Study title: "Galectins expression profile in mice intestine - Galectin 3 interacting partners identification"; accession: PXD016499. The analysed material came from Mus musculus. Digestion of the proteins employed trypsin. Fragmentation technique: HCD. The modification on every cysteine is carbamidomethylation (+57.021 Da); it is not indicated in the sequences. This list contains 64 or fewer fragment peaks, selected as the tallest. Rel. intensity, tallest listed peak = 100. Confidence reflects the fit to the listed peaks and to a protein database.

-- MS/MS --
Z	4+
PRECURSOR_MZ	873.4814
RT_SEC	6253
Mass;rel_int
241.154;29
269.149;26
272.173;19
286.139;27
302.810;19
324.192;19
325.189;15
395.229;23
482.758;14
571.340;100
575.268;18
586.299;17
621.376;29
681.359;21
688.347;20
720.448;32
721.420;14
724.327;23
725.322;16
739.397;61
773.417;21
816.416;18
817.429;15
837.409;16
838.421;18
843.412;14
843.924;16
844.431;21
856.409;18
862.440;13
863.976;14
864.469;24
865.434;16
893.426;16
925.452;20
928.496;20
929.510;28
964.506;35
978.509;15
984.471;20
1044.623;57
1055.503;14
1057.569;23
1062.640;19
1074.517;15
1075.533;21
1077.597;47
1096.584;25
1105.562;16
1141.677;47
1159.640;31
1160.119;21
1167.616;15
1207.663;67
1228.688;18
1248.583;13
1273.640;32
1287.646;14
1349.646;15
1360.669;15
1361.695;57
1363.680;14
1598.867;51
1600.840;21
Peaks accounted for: {"y5": 621.376, "y6": 720.448, "y9": 1044.623, "y10": 1141.677, "y10(2+)": 571.340, "y11": 1228.688, "y14": 1598.867, "y15(2+)": 863.976, "y21(2+)": 1207.663, "b2": 269.149, "b6": 739.397, "b8": 964.506, "b8(2+)": 482.758, "b9": 1077.597, "b21(3+)": 816.416, "b12-NH3": 1361.695, "b12-NH3(2+)": 681.359, "b14-H2O(2+)": 817.429, "a2": 241.154, "int(VPQ)": 325.189, "int(LSPP)": 395.229, "int(PGFSWI)": 688.347}
Best match: [+26.0157]-ELQDKVPQLPGFSWIKPCLSPPNIVYIGLR [about even, 40%] or something else [about even, 60%]
Measured neutral mass: 3489.896 Da